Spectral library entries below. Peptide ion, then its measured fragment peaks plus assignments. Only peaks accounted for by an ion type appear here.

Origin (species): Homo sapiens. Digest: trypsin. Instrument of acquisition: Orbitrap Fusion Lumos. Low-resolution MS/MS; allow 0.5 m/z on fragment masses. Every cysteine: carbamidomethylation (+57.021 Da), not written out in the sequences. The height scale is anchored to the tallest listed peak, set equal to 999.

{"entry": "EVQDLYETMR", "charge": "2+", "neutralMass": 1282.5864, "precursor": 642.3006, "peaks": [[136.12, 999, "imm. Y"], [175.19, 472, "y1"], [211.18, 190, "b2-H2O"], [339.16, 198, "b3-H2O"], [357.24, 269, "b3"], [464.21, 205, "y7^2"], [536.17, 277, "y4"], [633.48, 550, "precursor-H2O^2"], [699.26, 234, "y5"], [730.32, 330, "b6-H2O"], [812.41, 628, "y6"], [927.41, 274, "y7"]]}
Est. probability: 0.99

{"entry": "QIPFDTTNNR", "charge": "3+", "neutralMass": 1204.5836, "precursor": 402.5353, "peaks": [[120.07, 197, "imm. F"], [157.09, 199, "y1-H2O"], [175.12, 999, "y1"], [242.14, 370, "b2"], [303.19, 575, "y5^2"], [486.20, 209, "b4 or y4-H2O"]]}
Est. probability: 0.99